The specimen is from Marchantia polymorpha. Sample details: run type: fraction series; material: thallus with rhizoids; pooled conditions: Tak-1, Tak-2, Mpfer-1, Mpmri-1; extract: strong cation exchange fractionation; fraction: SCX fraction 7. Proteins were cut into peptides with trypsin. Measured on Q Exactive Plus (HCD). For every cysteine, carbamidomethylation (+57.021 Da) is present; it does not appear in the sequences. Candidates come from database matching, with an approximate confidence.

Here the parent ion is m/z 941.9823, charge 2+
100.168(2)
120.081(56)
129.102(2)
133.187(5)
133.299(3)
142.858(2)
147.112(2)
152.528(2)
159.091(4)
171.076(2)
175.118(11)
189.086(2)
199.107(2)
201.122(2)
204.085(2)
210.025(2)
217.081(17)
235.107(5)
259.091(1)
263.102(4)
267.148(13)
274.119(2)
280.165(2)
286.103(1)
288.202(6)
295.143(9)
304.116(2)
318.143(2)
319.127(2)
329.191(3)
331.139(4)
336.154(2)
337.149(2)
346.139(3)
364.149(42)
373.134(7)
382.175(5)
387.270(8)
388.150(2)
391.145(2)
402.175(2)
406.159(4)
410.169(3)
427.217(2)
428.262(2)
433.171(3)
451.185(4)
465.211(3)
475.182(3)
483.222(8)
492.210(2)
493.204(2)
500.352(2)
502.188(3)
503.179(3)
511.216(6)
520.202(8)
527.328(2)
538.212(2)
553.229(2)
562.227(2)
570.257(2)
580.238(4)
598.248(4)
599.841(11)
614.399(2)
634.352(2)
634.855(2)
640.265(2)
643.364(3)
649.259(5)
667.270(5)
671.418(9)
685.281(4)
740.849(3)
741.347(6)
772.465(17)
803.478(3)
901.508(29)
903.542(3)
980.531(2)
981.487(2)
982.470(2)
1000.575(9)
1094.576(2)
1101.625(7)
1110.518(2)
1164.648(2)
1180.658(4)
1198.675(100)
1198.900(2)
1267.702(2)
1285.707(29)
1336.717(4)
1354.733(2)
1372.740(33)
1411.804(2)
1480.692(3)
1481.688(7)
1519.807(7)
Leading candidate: TDFFSSPTVETGNIVIR
Probability: 0.99
Mods: none | Precursor mass error: +1.5 ppm | Bonds covered: 15 of 16 | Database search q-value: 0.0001 | Source protein: Fe2OG dioxygenase domain-containing protein (AXG93_1200s1050, A0A176WLI5) | Order not fixed by the main ion series: T1-D2
Ions assigned:
* 120.081 = immonium F
* 175.118 = y1
* 189.086 = a2
* 199.107 = internal PT
* 201.122 = internal TV
* 217.081 = b2
* 235.107 = internal FS
* 263.102 = internal DF
* 267.148 = internal FF-CO
* 288.202 = y2
* 295.143 = internal FF
* 336.154 = a3
* 346.139 = b3-H2O
* 364.149 = b3
* 382.175 = internal FFS
* 387.270 = y3
* 410.169 = internal DFF
* 427.217 = internal PTVE
* 483.222 = a4
* 493.204 = b4-H2O
* 500.352 = y4
* 511.216 = b4
* 570.257 = a5
* 580.238 = b5-H2O
* 598.248 = b5
* 599.841 = y11++
* 614.399 = y5
* 634.352 = y12-H2O++
* 634.855 = y12-H2O++ 13C
* 667.270 = b6-H2O
* 671.418 = y6
* 685.281 = b6
* 772.465 = y7
* 901.508 = y8
* 1000.575 = y9
* 1101.625 = y10
* 1180.658 = y11-H2O
* 1198.675 = y11
* 1267.702 = y12-H2O
* 1285.707 = y12
* 1354.733 = y13-H2O
* 1372.740 = y13
* 1519.807 = y14